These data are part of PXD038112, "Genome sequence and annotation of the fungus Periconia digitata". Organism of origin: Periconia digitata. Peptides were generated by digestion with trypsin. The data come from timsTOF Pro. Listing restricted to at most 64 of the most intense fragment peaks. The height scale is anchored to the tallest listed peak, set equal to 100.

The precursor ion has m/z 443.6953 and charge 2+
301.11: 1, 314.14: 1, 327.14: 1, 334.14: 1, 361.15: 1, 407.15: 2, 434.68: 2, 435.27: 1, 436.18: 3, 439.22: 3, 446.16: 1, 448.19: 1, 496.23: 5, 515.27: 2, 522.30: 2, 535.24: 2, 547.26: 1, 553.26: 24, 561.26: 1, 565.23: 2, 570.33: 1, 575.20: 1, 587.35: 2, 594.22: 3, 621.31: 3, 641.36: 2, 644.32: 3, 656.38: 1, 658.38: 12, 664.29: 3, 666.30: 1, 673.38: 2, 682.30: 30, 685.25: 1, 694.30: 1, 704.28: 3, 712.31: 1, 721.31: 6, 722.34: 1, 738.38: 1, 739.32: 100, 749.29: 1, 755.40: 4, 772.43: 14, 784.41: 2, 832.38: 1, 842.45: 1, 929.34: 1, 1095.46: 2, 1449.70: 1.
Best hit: FGEGGYEK (high)
Modifications: none
Calculated mass: 885.3868 Da
Precursor mass error: -12.2 ppm
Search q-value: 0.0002
Protein: Uncharacterized protein (PDIGIT_LOCUS9324, A0A9W4XWL7)
Measured neutral mass: 885.376 Da
Stretches of unproven order: Y6-K8
Assigned peaks: 439.22 y3, 496.23 y4, 553.26 y5, 682.30 y6, 739.32 y7, 334.14 b3, 535.24 y5-H2O, 664.29 y6-H2O, 721.31 y7-H2O, 301.11 GEGG internal